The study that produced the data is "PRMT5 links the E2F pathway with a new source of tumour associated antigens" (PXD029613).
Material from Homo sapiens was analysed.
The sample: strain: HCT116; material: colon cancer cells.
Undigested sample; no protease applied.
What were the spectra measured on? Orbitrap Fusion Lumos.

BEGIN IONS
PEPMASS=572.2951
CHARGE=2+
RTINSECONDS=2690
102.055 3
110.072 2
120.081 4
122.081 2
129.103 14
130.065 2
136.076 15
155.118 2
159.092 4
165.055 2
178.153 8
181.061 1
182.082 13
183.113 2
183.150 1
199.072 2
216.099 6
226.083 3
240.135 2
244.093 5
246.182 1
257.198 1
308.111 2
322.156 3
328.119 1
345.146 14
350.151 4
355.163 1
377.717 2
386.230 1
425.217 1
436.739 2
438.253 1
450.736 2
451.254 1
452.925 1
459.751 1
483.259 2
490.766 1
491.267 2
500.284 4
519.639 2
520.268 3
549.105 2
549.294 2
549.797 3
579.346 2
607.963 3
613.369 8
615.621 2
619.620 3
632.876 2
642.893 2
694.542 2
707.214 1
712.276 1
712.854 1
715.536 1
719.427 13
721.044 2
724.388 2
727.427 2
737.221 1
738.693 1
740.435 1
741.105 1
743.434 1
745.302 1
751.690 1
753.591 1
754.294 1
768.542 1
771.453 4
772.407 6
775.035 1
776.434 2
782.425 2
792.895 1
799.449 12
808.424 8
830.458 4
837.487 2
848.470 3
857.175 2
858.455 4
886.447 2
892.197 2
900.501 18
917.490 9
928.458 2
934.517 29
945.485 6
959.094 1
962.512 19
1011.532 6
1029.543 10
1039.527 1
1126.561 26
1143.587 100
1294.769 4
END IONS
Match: NEKKIWYY 0.99
Formula: C56H78N12O14
Calculated mass: 1142.5760 Da
Matched intensity: 58%
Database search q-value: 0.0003
Protein: Nucleosome-remodeling factor subunit BPTF (BPTF, Q12830)
Location: 487-494
Neutral mass: 1142.576 Da
Stretches of unproven order: none
Fragment ions: 102.055: imm. E, 136.076: imm. Y, 159.092: imm. W, 182.082: y1, 216.099: a2, 226.083: b2-H2O, 244.093: b2, 345.146: y2, 355.163: b3-NH3, 483.259: b4-NH3, 500.284: b4, 613.369: b5, 771.453: a6, 772.407: y5, 782.425: b6-NH3, 799.449: b6, 900.501: y6, 934.517: a7, 945.485: b7-NH3, 962.512: b7, 1011.532: y7-H2O, 1029.543: y7, 1143.587: prec